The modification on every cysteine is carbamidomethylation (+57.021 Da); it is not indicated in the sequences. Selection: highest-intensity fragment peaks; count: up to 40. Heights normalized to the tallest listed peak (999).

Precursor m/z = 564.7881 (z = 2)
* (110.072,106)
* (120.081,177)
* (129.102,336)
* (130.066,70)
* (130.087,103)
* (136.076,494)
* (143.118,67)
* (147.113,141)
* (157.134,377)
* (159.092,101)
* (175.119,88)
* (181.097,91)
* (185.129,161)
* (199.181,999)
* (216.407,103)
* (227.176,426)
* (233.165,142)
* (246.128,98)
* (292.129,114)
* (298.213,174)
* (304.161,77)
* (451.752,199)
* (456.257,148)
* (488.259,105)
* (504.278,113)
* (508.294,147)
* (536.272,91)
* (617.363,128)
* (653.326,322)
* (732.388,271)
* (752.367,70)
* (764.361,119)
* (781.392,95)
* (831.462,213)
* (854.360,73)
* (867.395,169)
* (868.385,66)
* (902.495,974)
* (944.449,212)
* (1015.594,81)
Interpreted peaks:
147.113	y1 +K
653.326	y6
781.392	y7 +Q
944.449	y8 +Y
185.129	b2 +AI
129.102	y1-H2O
130.087	y1-NH3
764.361	y7-NH3
157.134	a2
292.129	int(GSF)
120.081	imm. F
136.076	imm. Y
Candidate sequences:
1. AIYQGSFNTK - 90%
Modified residues: none | Theoretical neutral mass: 1127.5611 Da | Residues the ladder does not order: A1-I2, G5-T9
Another precursor seems to contribute: IIAVDINKDK (2+), giving b2 227.176, b3 298.213, y4 504.278, y5 617.363, y6 732.388, y7 831.462, y8 902.495

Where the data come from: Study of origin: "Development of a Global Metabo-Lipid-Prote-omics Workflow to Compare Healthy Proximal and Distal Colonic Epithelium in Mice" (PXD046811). The sample comes from Mus musculus. Recorded for this sample: genotype: wild type; health: healthy. Enzymatic digestion was performed using trypsin. The mass spectrometer used was Q Exactive HF-X, with HCD as the fragmentation method.